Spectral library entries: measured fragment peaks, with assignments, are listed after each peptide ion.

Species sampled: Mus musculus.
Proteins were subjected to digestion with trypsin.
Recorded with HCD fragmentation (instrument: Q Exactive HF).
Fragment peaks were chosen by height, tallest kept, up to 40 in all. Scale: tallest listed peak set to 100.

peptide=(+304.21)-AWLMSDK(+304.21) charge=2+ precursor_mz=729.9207
110.072 = 100
156.077 = 83
212.103 = 57
217.134 = 11
230.171 = 65
233.181 = 15
234.184 = 28
248.194 = 11
255.146 = 30
305.214 = 94 <whole tag>
311.172 = 16
322.242 = 12
348.257 = 13 <a1>
355.868 = 13
376.253 = 80 <b1>
388.290 = 37
433.274 = 34
451.322 = 85 <y1>
466.243 = 34
534.340 = 11 <a2>
536.385 = 24
537.388 = 38
538.391 = 73
546.359 = 16
562.334 = 74 <b2>
566.349 = 12 <y2>
592.343 = 14
653.383 = 58 <y3>
660.404 = 29
675.420 = 87 <b3>
688.932 = 14
784.423 = 51 <y4>
806.461 = 34 <b4>
897.508 = 34 <y5>
1008.517 = 30 <b6>
1083.588 = 32 <y6>
1296.707 = 66
1298.691 = 30
1302.705 = 32
1423.502 = 31
Probability: 99%

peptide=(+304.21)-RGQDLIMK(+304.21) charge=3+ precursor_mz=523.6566
110.072 = 29
175.120 = 47
230.171 = 18
305.215 = 25 <whole tag>
345.224 = 15
376.253 = 11
381.216 = 80 <b4^2+>
390.305 = 21
418.300 = 44
437.758 = 23 <b5^2+>
451.322 = 43 <y1>
494.302 = 13 <b6^2+>
568.827 = 12
582.363 = 39 <y2>
611.354 = 21
628.381 = 44
673.424 = 20
704.911 = 32
706.920 = 16
707.421 = 18
707.919 = 20
744.400 = 39 <b4-17>
761.426 = 32 <b4>
808.532 = 18 <y4>
857.485 = 16 <b5-17>
874.511 = 17 <b5>
884.535 = 33
885.537 = 50
888.545 = 22
889.550 = 33
890.553 = 69
891.555 = 100
959.600 = 13 <a6>
987.598 = 15 <b6>
1090.640 = 14 <y7-18>
1246.676 = 13
1248.673 = 23
1252.696 = 17
1256.709 = 21
1260.713 = 21
Probability: 98%

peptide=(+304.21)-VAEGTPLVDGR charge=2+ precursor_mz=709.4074
110.072 = 3
112.088 = 3 <immonium R-17>
116.071 = 3
158.093 = 7 <y1-17>
175.120 = 8 <y1>
183.150 = 2 <int PL-28>
211.145 = 9 <int PL>
215.115 = 6 <y2-17>
230.172 = 6
232.141 = 100 <y2>
302.833 = 5
304.134 = 2
305.216 = 6 <whole tag>
376.289 = 12 <a1>
404.284 = 19 <b1>
425.241 = 3 <int PLVD>
475.323 = 7 <b2>
548.375 = 3
596.343 = 3
604.366 = 5 <b3>
639.349 = 3 <y6-17>
656.291 = 3
656.375 = 7 <y6>
661.389 = 3 <b4>
718.409 = 2
744.427 = 3 <b5-18>
762.437 = 14 <b5>
814.447 = 19 <y8>
972.573 = 7 <b7>
1014.528 = 16 <y10>
1113.596 = 3
1185.631 = 2
1212.647 = 2
1239.643 = 10
1255.667 = 6
1256.667 = 30
1257.668 = 33
1260.679 = 10
1261.680 = 12
1262.684 = 20
Probability: 99%

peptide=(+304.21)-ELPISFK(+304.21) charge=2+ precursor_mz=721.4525
120.081 = 4 <immonium F>
183.149 = 3
230.171 = 22
232.177 = 4
298.177 = 4 <int PIS>
305.216 = 17 <whole tag>
355.494 = 4
355.506 = 5
388.289 = 5
406.263 = 17 <a1>
418.300 = 3
433.255 = 5
434.258 = 100 <b1>
451.321 = 33 <y1>
519.348 = 13 <a2>
525.888 = 3
547.343 = 59 <b2>
598.391 = 20 <y2>
643.337 = 5
644.399 = 3 <b3>
685.423 = 39 <y3>
729.484 = 4 <a4>
740.443 = 6
757.478 = 19 <b4>
844.513 = 14 <b5>
884.765 = 3
894.556 = 3
895.561 = 64 <y5>
937.443 = 3
1008.646 = 12 <y6>
1211.956 = 3
1280.758 = 4
1281.757 = 14
1283.762 = 4
1284.765 = 13
1285.768 = 14
1286.779 = 19
1287.776 = 21
1314.775 = 3
1422.000 = 10
Probability: 85%
Alternative assignments: (+304.21)-ELPLSFK(+304.21), 15%

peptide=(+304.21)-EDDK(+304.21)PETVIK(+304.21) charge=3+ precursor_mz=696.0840
230.171 = 40
232.178 = 13
233.182 = 29
305.215 = 44 <whole tag>
371.236 = 10
388.291 = 29
434.260 = 19 <b1>
442.276 = 9
451.322 = 100 <y1>
502.297 = 10
549.288 = 50 <b2>
564.407 = 56 <y2>
580.269 = 22
661.860 = 11 <b6^2+>
663.477 = 29 <y3>
664.316 = 98 <b3>
670.391 = 9
681.342 = 10
703.379 = 9 <b7-18^2+>
711.969 = 22 <y7^2+>
712.386 = 29 <b7^2+>
747.922 = 20
761.925 = 11 <b8^2+>
764.526 = 27 <y4>
935.482 = 9
936.484 = 11
940.495 = 9
941.500 = 12
954.546 = 10
963.050 = 23
965.558 = 26
966.061 = 46
972.609 = 9 <y6-18>
990.622 = 82 <y6>
1096.617 = 10 <b4>
1267.806 = 9
1622.892 = 9
1763.963 = 17
1765.947 = 18
1775.985 = 28
Probability: 99%

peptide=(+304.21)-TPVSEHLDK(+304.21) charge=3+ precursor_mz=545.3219
102.056 = 6 <immonium E>
110.072 = 100 <immonium H>
156.078 = 17
209.141 = 9
230.171 = 9
237.136 = 5
252.163 = 3
267.110 = 4 <int EH>
305.215 = 7 <whole tag>
336.132 = 4
362.237 = 5
378.269 = 3 <a1>
388.253 = 3
388.290 = 4
406.264 = 44 <b1>
408.751 = 5 <y4^2+>
449.315 = 4
451.322 = 13 <y1>
478.265 = 12 <b6^2+>
492.262 = 4
534.360 = 4
550.265 = 4 <int PVSEH>
552.371 = 22
562.355 = 23
574.392 = 6 <a3>
580.366 = 4
602.387 = 17 <b3>
614.849 = 5 <y8^2+>
633.428 = 4
651.440 = 9
671.409 = 10 <b4-18>
679.435 = 11 <y3>
689.419 = 11 <b4>
717.417 = 4
739.420 = 3
790.468 = 6 <a5>
800.453 = 7 <b5-18>
816.496 = 4 <y4>
818.463 = 29 <b5>
846.459 = 16
Probability: 99%